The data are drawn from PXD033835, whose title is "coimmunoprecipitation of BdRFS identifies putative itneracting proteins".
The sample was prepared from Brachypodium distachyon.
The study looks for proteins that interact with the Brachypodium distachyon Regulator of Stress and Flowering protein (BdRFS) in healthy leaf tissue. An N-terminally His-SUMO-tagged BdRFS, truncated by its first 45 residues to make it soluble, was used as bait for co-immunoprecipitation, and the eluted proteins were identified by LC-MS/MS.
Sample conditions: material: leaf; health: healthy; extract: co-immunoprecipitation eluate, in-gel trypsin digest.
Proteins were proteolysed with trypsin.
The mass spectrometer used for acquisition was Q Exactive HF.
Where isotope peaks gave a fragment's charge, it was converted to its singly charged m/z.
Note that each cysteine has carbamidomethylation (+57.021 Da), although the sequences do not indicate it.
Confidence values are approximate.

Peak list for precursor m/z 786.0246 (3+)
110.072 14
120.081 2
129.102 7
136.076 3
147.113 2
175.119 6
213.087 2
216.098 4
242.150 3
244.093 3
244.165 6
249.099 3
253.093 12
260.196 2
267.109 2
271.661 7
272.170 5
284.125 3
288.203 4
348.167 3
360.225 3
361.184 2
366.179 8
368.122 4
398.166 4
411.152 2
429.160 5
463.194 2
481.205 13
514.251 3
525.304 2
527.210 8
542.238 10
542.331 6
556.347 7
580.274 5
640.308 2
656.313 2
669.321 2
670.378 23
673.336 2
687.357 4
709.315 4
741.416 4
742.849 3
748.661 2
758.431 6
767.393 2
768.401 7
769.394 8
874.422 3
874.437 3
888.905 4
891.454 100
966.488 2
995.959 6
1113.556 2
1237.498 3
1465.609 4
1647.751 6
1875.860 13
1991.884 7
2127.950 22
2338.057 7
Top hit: LDHDVEYFTTEDPHDNRPR
Est. probability: 99%
Calculated monoisotopic mass: 2355.0516 Da | Precursor mass error: +0.2 ppm | Cleavages seen: 11 of 18 | Protein match: 1,4-alpha-glucan branching enzyme (LOC100831694, A0A0Q3I8Q1) | Protein positions: 795-813 | Organism: Brachypodium distachyon | Precursor neutral mass: 2355.052 Da
Interpreted peaks: imm. H at 110.072, imm. F at 120.081, imm. Y at 136.076, y1 at 175.119, internal DP at 213.087, internal DH at 253.093, y4++ at 271.661, y2 at 272.170, b3-H2O at 348.167, b3 at 366.179, internal DHD at 368.122, b4-H2O at 463.194, b4 at 481.205, b5 at 580.274, y5-NH3 at 640.308, y11++ at 669.321, b6 at 709.315, y12++ at 742.849, y7-NH3 at 874.422, y14++ at 888.905, y7 at 891.454, y16++ at 995.959, b12 at 1465.609, y13 at 1647.751, y15 at 1875.860, y17 at 2127.950